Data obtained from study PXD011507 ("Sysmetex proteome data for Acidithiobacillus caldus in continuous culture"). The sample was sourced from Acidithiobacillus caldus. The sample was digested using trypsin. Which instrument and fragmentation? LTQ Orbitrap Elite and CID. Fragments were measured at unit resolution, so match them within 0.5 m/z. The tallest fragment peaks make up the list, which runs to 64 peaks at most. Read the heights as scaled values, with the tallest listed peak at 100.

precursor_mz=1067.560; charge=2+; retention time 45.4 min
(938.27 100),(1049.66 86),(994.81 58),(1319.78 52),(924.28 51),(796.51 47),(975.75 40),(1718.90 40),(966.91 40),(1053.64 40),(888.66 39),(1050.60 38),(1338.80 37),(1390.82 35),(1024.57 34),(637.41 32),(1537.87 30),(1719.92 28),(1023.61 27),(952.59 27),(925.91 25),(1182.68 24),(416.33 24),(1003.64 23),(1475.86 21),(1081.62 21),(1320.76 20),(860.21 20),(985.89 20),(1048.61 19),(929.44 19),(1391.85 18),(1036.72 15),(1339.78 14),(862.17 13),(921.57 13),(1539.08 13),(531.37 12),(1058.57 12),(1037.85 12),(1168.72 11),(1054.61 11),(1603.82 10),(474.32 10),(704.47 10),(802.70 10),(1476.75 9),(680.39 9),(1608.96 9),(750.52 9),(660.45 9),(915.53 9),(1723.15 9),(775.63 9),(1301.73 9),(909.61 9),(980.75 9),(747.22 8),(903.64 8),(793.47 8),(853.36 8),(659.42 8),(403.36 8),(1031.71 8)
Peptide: AIVGANAFAHESGIHQDGVLK
Confidence: very strong
Modifications: none | Formula: C94H148N28O29 | Calculated monoisotopic mass: 2133.0967 Da | Intensity explained: 61% | Backbone bonds with an ion: 17 of 20 | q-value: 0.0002 | Residues whose order the peaks leave open: V3-A5, G18-V19
Peak labels:
(938.27 100) b19 2+,(1049.66 86) unknown,(994.81 58) b20 2+,(1319.78 52) y12,(924.28 51) unknown,(796.51 47) y7,(975.75 40) y19 2+,(1718.90 40) b17,(966.91 40) unknown,(1053.64 40) y10,(888.66 39) b18 2+ or y17-H2O 2+,(1050.60 38) unknown,(1338.80 37) b14,(1390.82 35) y13,(1024.57 34) unknown,(637.41 32) unknown,(1537.87 30) y14,(1719.92 28) b17 M+1,(1023.61 27) unknown,(952.59 27) b10,(925.91 25) unknown,(1182.68 24) y11,(416.33 24) y4,(1003.64 23) unknown,(1475.86 21) b15,(1081.62 21) b11,(1320.76 20) unknown,(860.21 20) b17 2+,(985.89 20) unknown,(1048.61 19) unknown,(929.44 19) unknown,(1391.85 18) y13 M+1,(1036.72 15) y10-NH3,(1339.78 14) b14 M+1,(862.17 13) y16 2+,(921.57 13) unknown,(1539.08 13) unknown,(531.37 12) y5,(1058.57 12) p-H2O 2+,(1037.85 12) y10-NH3 M+1,(1168.72 11) b12,(1054.61 11) y10 M+1,(1603.82 10) b16,(474.32 10) unknown,(704.47 10) unknown,(802.70 10) b16 2+,(1476.75 9) b15 M+1,(680.39 9) unknown,(1608.96 9) y15,(750.52 9) unknown,(660.45 9) y12 2+,(915.53 9) unknown,(1723.15 9) unknown,(775.63 9) unknown,(1301.73 9) y12-H2O,(909.61 9) y8,(980.75 9) unknown,(747.22 8) unknown,(903.64 8) unknown,(793.47 8) unknown,(853.36 8) unknown,(659.42 8) y6,(403.36 8) unknown,(1031.71 8) y20 2+